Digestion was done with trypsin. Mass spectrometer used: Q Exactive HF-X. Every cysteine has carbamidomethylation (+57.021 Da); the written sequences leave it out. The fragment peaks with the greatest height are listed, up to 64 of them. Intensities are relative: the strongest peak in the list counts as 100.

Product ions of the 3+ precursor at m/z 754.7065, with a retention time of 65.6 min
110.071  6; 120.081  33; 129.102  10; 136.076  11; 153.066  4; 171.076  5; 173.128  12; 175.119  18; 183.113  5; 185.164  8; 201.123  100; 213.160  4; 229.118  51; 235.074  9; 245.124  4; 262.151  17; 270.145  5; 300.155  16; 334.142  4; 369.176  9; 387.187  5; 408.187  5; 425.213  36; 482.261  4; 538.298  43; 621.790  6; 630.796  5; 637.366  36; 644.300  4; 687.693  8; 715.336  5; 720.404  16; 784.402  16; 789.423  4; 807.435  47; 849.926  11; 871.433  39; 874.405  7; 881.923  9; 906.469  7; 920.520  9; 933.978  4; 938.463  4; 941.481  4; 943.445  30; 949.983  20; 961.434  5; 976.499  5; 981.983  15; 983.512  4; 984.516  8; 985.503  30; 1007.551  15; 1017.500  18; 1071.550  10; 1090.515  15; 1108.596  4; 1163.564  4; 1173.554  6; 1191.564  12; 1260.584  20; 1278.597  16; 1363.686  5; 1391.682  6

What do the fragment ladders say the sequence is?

The precursor at m/z 754.7065, charge 3+, has a neutral mass of 2261.098 Da.

y series from the C-terminal end, starting value H2O + H+ (19.018):
y1 175.119: +156.101 = R
y2 262.151: +87.032 = S
y3 425.213: +163.062 = Y
y4 538.298: +113.085 = L/I
y5 637.366: +99.068 = V
y6 784.402: +147.036 = M(+15.99)
y7 871.433: +87.031 = S
y8 984.516: +113.083 = L/I
y9 1071.550: +87.034 = S
Beyond the last y ion, up to the whole peptide (MH+): 1190.55 = an open gap

The b ladder begins at 1.007 (a proton) and is read from the N-terminus:
b2 229.118: +228.111 = possibly D + L/I, or E + V, or M + P (order not shown)
b3 300.155: +71.037 = A
b4 387.187: +87.032 = S
b ion 943.445: +556.258 = an open gap
b ion 1090.515: +147.070 = F
b ion 1191.564: +101.049 = T
b ion 1278.597: +87.033 = S
b ion 1391.682: +113.085 = L/I

Together the steps give [228.111]AS[556.258]FTSLSM(ox)VLYSR, with each open stretch written as its mass. L is written for L/I.

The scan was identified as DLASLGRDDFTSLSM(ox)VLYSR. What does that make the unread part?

DL accounts for the 228.111 gap (calc. 228.111).
LGRDD accounts for the 556.258 gap (calc. 556.261).
The whole peptide comes to 2261.100 Da, against 2261.098 measured.

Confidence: high
Interpreted peaks:
175.119	y1
262.151	y2
425.213	y3
538.298	y4
637.366	y5
784.402	y6
871.433	y7
984.516	y8
1071.550	y9
881.923	y15^2
938.463	y16^2
981.983	y17^2
1017.500	y18^2
229.118	b2
300.155	b3
387.187	b4
943.445	b9
1090.515	b10
1191.564	b11
1278.597	b12
1391.682	b13
245.124	y2-17
408.187	y3-17
720.404	y6-64
807.435	y7-64
920.520	y8-64
1007.551	y9-64
1108.596	y10-64
849.926	y15-64^2
906.469	y16-64^2
949.983	y17-64^2
985.503	y18-64^2
369.176	b4-18
482.261	b5-18
1173.554	b11-18
1260.584	b12-18
630.796	b12-18^2
201.123	a2
1163.564	a11
1363.686	a13
185.164	internal VL-28
213.160	internal VL
235.074	internal SM(ox)
334.142	internal SM(ox)V
120.081	immonium F
136.076	immonium Y